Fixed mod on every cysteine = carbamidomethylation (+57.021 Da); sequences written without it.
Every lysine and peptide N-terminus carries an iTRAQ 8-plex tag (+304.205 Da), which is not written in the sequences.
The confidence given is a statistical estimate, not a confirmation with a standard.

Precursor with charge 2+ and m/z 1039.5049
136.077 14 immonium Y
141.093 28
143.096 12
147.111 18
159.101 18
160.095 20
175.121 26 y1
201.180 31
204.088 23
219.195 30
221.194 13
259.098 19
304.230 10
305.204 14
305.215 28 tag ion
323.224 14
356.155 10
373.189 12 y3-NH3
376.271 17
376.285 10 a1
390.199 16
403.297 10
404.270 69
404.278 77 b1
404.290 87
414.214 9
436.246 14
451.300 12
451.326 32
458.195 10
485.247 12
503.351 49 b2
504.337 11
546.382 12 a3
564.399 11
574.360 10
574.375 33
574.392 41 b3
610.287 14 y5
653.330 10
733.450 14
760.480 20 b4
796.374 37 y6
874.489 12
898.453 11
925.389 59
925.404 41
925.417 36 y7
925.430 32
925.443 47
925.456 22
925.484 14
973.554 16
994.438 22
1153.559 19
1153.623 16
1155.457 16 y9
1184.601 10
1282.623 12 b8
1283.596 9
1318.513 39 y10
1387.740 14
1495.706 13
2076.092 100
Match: VVAWYDN(deam)EWGYSQR
Certainty: secure, 98%
Chemical formula: C89[13C]7H132N23[15N]O28
Calculated mass: 2076.9848 Da
Precursor error: +5.0 ppm
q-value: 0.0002
Neutral mass: 2076.995 Da
Order not shown by the fragments: D6-N7, G10-Q13

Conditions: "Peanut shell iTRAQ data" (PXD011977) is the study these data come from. The sample under study is from Arachis hypogaea. The sample: run type: fraction series; material: shell; extract: high-pH reversed-phase peptide fraction; itraq channels: mixed treatment conditions. Digested with trypsin. Note that the instrument was TripleTOF 5600.